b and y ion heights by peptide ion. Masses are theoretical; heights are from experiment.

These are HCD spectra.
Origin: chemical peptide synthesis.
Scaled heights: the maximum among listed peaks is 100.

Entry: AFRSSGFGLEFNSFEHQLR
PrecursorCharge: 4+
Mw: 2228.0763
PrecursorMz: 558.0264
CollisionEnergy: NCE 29
ms2:
  175.12: 15.0  # y1
  405.70: 5.0  # b8²⁺
  416.26: 5.0  # y3
  458.74: 17.0  # y7²⁺
  515.76: 25.0  # y8²⁺
  553.32: 22.0  # y4
  589.29: 74.0  # y9²⁺
  606.30: 25.0  # b6
  653.81: 100.0  # y10²⁺
  682.36: 24.0  # y5
  710.35: 10.0  # y11²⁺
  738.87: 39.0  # y12²⁺
  753.37: 24.0  # b7
  810.39: 97.0  # b8
  829.43: 9.0  # y6
  916.46: 16.0  # y7
  923.47: 18.0  # b9

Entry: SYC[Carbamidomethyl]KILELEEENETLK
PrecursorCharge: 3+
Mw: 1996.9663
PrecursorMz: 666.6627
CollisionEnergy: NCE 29
ms2:
  147.11: 18.0  # y1
  251.10: 20.0  # b2
  260.20: 13.0  # y2
  361.24: 20.0  # y3
  411.13: 11.0  # b3
  431.71: 3.0  # y7²⁺
  447.72: 10.0  # b7²⁺
  490.29: 12.0  # y4
  496.23: 2.0  # y8²⁺
  504.27: 5.0  # b8²⁺
  539.23: 8.0  # b4
  552.77: 5.0  # y9²⁺
  604.33: 33.0  # y5
  652.31: 27.0  # b5
  733.37: 50.0  # y6
  765.40: 26.0  # b6
  794.43: 7.0  # y13²⁺
  862.42: 100.0  # y7
  874.44: 32.0  # y14²⁺
  894.44: 65.0  # b7
  991.46: 75.0  # y8
  1007.52: 19.0  # b8
  1104.54: 27.0  # y9
  1136.57: 6.0  # b9
  1233.58: 11.0  # y10
  1265.61: 2.0  # b10
  1346.67: 11.0  # y11
  1459.75: 5.0  # y12

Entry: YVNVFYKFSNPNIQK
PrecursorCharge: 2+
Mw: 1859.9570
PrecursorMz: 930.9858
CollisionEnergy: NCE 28
ms2:
  275.17: 37.0  # y2
  377.18: 100.0  # b3
  388.26: 25.0  # y3
  476.25: 50.0  # b4
  599.35: 61.0  # y5
  693.36: 26.0  # y11²⁺
  713.39: 26.0  # y6
  786.38: 22.0  # b6
  799.92: 57.0  # y13²⁺
  800.43: 67.0  # y7
  947.49: 65.0  # y8
  1075.59: 34.0  # y9
  1148.58: 25.0  # b9
  1238.65: 64.0  # y10
  1262.62: 39.0  # b10
  1385.72: 64.0  # y11